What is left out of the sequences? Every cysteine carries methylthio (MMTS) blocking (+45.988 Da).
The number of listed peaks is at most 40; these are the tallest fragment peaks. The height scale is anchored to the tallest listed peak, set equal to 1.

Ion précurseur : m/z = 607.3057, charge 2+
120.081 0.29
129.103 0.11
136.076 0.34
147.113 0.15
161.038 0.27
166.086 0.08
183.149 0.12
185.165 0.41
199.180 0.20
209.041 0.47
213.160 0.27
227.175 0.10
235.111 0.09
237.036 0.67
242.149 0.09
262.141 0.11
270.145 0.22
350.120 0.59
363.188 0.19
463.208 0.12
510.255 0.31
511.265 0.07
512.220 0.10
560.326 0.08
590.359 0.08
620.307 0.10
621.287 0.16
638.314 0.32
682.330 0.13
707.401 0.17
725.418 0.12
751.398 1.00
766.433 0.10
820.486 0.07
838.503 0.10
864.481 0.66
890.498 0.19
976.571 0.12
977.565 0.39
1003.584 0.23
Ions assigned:
147.113 → y1 +K
262.141 → y2 +D
363.188 → y3 +T
510.255 → y4 +F
638.314 → y5 +Q
751.398 → y6 +L
864.481 → y7 +L
977.565 → y8 +L
237.036 → b2 +SC
350.120 → b3 +L
463.208 → b4 +L
129.103 → y1-H2O
620.307 → y5-H2O
621.287 → y5-NH3
209.041 → a2
199.180 → internal LL-CO
227.175 → internal LL
242.149 → internal LQ
120.081 → immonium F
Proposed sequence: SCLLLQFTDK (99%)
Mods: only the fixed ones
Monoisotopic mass: 1212.5883 Da
Bonds covered: 8 of 9
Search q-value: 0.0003
Precursor neutral mass: 1212.597 Da
Residues whose order the peaks leave open: S1-C2

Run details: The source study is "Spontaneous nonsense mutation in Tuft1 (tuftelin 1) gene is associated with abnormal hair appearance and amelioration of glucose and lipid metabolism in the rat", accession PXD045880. The sample was prepared from Rattus norvegicus. Sample conditions: strain: BXH6 recombinant inbred; material: liver; genotype: wild type. Proteins were digested with trypsin. The peptide ions were fragmented by HCD; the mass spectrometer was Orbitrap Exploris 480.